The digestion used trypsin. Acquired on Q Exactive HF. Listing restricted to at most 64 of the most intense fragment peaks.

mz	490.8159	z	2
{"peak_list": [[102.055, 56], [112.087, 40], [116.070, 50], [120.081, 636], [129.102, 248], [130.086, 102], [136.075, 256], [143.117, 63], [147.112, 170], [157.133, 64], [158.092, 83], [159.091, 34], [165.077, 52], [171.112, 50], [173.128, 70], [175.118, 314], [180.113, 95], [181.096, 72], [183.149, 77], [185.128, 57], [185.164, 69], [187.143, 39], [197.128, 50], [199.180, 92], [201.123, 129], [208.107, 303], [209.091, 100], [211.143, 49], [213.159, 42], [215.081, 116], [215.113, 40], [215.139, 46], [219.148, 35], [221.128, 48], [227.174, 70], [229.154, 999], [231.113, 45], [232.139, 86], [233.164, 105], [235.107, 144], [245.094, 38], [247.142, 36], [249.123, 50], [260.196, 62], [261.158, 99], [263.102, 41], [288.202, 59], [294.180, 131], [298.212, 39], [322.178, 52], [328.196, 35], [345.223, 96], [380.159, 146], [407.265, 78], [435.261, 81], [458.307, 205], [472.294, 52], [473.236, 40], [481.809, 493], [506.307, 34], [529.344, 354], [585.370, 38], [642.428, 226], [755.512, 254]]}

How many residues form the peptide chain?
The peptide is 9 residues long.

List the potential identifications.
QPILALLGR, probability 99%

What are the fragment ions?
| m/z | ion |
|---|---|
| 112.09 | imm R-NH3 |
| 158.09 | y1-NH3 |
| 175.12 | y1 |
| 208.11 | b2-H2O |
| 209.09 | b2-NH3 |
| 215.11 | y2-NH3 |
| 232.14 | y2 |
| 298.21 | int ILA |
| 322.18 | b3-NH3 |
| 328.20 | y3-NH3 |
| 345.22 | y3 |
| 435.26 | b4-NH3 |
| 458.31 | y4 |
| 481.81 | precursor-H2O(2+) |
| 529.34 | y5 |
| 642.43 | y6 |
| 755.51 | y7 |

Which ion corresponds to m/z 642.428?
The peak at m/z 642.428 is y6: the last 6 residues (LALLGR), charge 1+.

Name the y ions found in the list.
y1, y2, y3, y4, y5, y6 and y7.

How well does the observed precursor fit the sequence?
The error is -0.6 ppm, given a calculated m/z of 490.8162.